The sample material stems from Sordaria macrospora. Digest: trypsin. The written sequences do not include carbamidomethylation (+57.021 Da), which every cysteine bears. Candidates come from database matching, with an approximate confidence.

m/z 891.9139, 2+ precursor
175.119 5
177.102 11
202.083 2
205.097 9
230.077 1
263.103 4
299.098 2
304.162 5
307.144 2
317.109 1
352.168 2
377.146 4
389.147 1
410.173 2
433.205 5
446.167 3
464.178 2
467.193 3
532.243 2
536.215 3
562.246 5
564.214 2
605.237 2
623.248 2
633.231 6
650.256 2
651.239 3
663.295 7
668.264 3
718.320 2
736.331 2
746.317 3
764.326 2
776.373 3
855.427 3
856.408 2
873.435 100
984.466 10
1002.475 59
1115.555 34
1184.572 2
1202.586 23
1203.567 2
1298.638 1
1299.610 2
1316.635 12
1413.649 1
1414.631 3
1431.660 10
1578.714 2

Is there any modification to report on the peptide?
None.

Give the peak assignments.
175.119 is y1; 177.102 is a2; 202.083 is internal-NS; 205.097 is b2; 230.077 is internal-DN; 263.103 is internal-FD; 299.098 is internal-DNS-H2O; 304.162 is y2; 317.109 is internal-DNS; 352.168 is b3; 377.146 is internal-FDN; 410.173 is internal-FFD; 433.205 is y3; 464.178 is internal-FDNS; 467.193 is b4; 562.246 is y4; 564.214 is b5-NH3; 650.256 is b6-H2O; 651.239 is b6-NH3; 663.295 is y5; 668.264 is b6; 764.326 is b7-NH3; 776.373 is y6; 855.427 is y7-H2O; 856.408 is y7-NH3; 873.435 is y7; 984.466 is y8-H2O; 1002.475 is y8; 1115.555 is y9; 1184.572 is y10-H2O; 1202.586 is y10; 1203.567 is b11-H2O; 1299.610 is y11-NH3; 1316.635 is y11; 1413.649 is y12-H2O; 1414.631 is y12-NH3; 1431.660 is y12; 1578.714 is y13

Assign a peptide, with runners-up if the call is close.
GFFDNSIEPLTEEER (confidence 0.99)